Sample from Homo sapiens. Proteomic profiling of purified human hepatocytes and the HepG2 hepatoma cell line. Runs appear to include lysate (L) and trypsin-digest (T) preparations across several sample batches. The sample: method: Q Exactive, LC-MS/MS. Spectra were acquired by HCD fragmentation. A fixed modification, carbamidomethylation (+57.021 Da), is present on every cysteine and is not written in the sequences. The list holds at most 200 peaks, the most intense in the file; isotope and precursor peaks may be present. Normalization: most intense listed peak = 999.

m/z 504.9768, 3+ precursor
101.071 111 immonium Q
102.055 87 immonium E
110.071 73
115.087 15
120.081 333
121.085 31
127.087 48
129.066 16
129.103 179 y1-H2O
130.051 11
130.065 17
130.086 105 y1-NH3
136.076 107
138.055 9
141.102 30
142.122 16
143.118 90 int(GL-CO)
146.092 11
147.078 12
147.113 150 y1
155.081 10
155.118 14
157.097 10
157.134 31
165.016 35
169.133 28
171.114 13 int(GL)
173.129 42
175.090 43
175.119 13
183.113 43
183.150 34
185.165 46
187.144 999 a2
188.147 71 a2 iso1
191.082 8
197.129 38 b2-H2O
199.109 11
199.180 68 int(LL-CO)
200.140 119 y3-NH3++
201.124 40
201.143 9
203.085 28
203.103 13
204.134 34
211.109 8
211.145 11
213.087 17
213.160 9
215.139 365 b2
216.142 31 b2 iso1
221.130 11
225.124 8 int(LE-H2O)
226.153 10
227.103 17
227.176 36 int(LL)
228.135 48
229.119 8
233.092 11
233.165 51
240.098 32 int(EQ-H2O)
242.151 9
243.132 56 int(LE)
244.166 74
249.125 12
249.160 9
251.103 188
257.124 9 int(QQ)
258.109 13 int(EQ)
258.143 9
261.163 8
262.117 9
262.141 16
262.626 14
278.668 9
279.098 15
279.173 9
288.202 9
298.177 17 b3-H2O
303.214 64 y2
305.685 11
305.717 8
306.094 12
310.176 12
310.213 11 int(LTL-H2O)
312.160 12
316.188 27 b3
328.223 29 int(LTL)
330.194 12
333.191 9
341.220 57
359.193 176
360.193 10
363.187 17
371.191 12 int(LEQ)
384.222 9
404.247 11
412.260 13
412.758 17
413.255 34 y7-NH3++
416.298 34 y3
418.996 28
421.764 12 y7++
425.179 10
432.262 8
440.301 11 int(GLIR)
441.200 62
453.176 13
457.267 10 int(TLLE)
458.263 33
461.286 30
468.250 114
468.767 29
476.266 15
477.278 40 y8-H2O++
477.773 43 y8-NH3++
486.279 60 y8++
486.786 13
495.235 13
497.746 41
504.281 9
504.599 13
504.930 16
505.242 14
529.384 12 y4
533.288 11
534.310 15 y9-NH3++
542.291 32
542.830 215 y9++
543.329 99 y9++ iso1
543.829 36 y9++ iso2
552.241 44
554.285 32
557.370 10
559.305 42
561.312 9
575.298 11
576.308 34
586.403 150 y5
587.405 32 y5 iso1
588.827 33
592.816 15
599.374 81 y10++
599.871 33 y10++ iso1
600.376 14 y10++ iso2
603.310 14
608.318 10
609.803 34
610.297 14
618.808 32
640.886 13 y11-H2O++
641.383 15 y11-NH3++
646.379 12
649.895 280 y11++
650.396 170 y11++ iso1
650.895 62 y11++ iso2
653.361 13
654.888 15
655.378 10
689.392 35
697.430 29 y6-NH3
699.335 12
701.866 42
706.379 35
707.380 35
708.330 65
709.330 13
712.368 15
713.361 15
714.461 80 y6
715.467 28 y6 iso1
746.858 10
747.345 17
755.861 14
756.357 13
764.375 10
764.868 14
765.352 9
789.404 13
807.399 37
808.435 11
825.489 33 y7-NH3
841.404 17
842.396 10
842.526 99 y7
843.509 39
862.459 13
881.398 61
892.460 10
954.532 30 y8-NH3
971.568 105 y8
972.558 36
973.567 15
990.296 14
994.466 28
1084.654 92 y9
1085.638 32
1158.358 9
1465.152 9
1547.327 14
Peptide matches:
#1 TLTLLEQQGLIRK (prob. 99%)
Mods: none; Calculated monoisotopic mass: 1511.9035 Da; Intensity explained: 55%; Cleavages seen: 11 of 12; Organism: Homo sapiens; Order not fixed by the main ion series: T1-L2